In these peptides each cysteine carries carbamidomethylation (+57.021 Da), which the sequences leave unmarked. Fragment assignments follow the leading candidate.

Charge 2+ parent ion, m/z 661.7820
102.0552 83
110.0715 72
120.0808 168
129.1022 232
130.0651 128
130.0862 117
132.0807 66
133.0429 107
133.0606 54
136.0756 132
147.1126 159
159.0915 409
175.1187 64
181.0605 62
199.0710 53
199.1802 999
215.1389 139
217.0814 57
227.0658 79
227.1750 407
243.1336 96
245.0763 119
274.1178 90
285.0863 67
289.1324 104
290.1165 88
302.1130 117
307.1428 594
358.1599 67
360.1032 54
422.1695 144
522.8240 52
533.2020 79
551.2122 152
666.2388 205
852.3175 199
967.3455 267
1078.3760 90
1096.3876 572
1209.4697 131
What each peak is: 147.1126 is y1; 307.1428 is y2; 422.1695 is y3; 551.2122 is y4; 666.2388 is y5; 852.3175 is y6; 967.3455 is y7; 1096.3876 is y8; 1209.4697 is y9; 227.1750 is b2; 129.1022 is y1-18; 130.0862 is y1-17; 289.1324 is y2-18; 290.1165 is y2-17; 533.2020 is y4-18; 1078.3760 is y8-18; 199.1802 is a2; 215.1389 is int. LE-28; 217.0814 is int. ED-28; 227.0658 is int. ED-18; 243.1336 is int. LE; 245.0763 is int. ED; 274.1178 is int. DW-28; 302.1130 is int. DW; 358.1599 is int. LED; 360.1032 is int. DED; 102.0552 is immonium E; 133.0429 is immonium C(cam); 159.0915 is immonium W
ID: ILEDWDEDCK
Posterior probability: 0.99
Competing matches: nothing close
Mods: only the fixed ones
Formula: C56H83N13O22S
Residues the ladder does not order: none

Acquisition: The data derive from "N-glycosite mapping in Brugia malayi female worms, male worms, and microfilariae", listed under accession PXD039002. Species: Brugia malayi. Sample conditions: material: microfilariae; time: microfilariae; treatment: PNGase F deglycosylation in 18O water; extract: total tryptic peptides (no enrichment). Cleaved with trypsin. MS/MS on Q Exactive, fragmentation by HCD.